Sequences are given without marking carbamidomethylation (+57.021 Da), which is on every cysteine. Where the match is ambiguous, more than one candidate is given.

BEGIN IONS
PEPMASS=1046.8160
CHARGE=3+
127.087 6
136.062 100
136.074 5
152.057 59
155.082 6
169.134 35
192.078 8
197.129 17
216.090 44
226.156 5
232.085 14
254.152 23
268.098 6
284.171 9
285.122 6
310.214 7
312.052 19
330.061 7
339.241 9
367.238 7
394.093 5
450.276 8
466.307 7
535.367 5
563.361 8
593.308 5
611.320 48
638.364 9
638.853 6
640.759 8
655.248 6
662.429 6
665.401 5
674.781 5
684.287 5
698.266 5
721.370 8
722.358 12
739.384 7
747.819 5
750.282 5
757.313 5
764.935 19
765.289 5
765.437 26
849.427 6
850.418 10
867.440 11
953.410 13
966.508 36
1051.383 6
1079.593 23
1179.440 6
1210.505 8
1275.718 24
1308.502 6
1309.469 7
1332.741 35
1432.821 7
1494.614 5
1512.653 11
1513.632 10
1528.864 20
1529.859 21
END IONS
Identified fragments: y2 +EK(+8.01) at 284.171; y5 +PTE at 611.320; y6 +Q at 739.384; y7 +Q at 867.440; y8 +V at 966.508; y9 +I at 1079.593; y11 +PV at 1275.718; y11 2+ at 638.364; y12 +G at 1332.741; y14 +PV at 1528.864; y14 2+ at 764.935; b6 at 765.289; b9 +GND at 1051.383; b10 +Q at 1179.440; b12 2+ +ES at 698.266; y5-H2O at 593.308; y6-H2O at 721.370; y6-NH3 at 722.358; y7-H2O at 849.427; y7-NH3 at 850.418; b3-H3PO4 at 285.122; b9-H3PO4 at 953.410; b11-H3PO4 at 1210.505; GP-CO internal at 127.087; GP internal at 155.082; PV-CO internal at 169.134; PV internal at 197.129; PVG internal at 254.152; PVI internal at 310.214; GPVI internal at 367.238; PVGPV internal at 450.276; PVGPVI internal at 563.361; PVIVQQ internal at 665.401; y14 2+ iso1 at 765.437; y14 iso1 at 1529.859
Proposed peptide: SQS(+79.97)SER(+10.01)GNDQESSQPVGPVIVQQPTEEK(+8.01), 0.50 / SQSS(+79.97)ER(+10.01)GNDQESSQPVGPVIVQQPTEEK(+8.01), 0.40 / S(+79.97)QSSER(+10.01)GNDQESSQPVGPVIVQQPTEEK(+8.01), 0.05
Protein: P antigen family member 5 (PAGE5, Q96GU1)
Precursor neutral mass: 3137.426 Da

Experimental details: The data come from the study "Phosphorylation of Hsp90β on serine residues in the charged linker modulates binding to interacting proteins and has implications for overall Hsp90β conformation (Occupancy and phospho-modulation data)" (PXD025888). organism=Homo sapiens. The peptides were measured on Orbitrap Fusion.